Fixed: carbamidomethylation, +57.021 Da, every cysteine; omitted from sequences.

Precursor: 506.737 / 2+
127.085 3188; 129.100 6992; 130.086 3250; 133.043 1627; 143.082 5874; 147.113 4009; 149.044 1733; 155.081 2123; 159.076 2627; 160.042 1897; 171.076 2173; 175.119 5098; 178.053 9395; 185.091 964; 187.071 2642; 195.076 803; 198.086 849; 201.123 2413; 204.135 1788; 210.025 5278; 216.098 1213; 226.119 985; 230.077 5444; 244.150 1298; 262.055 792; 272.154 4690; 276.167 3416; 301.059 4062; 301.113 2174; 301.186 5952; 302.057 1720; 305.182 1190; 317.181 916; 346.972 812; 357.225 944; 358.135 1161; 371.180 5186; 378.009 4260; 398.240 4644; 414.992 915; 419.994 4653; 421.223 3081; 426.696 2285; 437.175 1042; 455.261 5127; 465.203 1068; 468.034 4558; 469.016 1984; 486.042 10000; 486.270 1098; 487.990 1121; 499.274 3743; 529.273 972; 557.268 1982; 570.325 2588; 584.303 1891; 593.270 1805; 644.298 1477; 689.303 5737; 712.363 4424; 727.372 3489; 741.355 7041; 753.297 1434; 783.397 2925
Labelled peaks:
147.11 y1+ +K
204.14 y2+ +G
301.19 y3+ +P
398.24 y4+ +P
455.26 y5+ +G
584.30 y6+ +E
712.36 y8+ +GA
783.40 y9+ +A
230.08 b2+ +[Carbamyl]-GE
301.11 b3+ +A
358.14 b4+ +G
130.09 y1-NH3+
Top hit: [Carbamyl]-GEAGAEGPPGK
Est. probability: 90%
Monoisotopic mass: 1011.4621 Da | Backbone bonds with an ion: 9 of 10 | Species: Homo sapiens | Residues whose order the peaks leave open: G1-E2

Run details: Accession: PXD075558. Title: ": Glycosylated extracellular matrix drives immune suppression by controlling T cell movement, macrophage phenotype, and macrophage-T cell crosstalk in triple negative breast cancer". organism=Homo sapiens. Peptides were produced with trypsin as the protease. Instrument | Q Exactive.